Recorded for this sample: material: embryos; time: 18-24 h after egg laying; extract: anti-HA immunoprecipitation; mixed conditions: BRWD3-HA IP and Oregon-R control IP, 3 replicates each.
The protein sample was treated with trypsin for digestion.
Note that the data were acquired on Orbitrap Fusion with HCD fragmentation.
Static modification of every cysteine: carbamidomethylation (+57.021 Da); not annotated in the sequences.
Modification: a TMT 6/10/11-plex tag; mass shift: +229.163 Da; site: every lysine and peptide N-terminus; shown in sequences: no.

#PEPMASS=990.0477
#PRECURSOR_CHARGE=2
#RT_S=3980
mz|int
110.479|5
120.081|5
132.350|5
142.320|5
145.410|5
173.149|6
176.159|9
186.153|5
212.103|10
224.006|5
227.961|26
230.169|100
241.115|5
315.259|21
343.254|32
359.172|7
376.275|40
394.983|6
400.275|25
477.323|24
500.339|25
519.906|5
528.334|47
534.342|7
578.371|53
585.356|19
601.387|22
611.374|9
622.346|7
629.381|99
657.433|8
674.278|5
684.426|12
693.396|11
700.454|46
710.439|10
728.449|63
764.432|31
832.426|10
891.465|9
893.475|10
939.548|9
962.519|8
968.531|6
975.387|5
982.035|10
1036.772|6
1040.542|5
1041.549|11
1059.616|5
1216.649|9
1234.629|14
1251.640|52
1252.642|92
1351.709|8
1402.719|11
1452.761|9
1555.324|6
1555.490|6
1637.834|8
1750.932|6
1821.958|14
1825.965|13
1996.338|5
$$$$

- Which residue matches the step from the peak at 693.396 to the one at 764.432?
  Measured gap 71.036 versus residue mass 71.037: a match to alanine (A).

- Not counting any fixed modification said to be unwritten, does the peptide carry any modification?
  No, none.

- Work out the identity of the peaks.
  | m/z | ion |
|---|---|
| 120.081 | imm F |
| 212.103 | internal PN |
| 230.169 | cleaved tag |
| 315.259 | a1 |
| 343.254 | b1 |
| 359.172 | internal PNF |
| 376.275 | y1 |
| 400.275 | b2 |
| 477.323 | y2 |
| 500.339 | a3 |
| 528.334 | b3 |
| 578.371 | y3 |
| 601.387 | a4 |
| 611.374 | b4-H2O |
| 629.381 | b4 |
| 674.278 | internal PNFEAD |
| 693.396 | y4 |
| 700.454 | a5 |
| 710.439 | b5-H2O |
| 728.449 | b5 |
| 764.432 | y5 |
| 893.475 | y6 |
| 939.548 | b7 |
| 1040.542 | y7 |
| 1251.640 | y9 |

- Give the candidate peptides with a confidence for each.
  LGQTVPNFEADTTK (almost certain, 99%)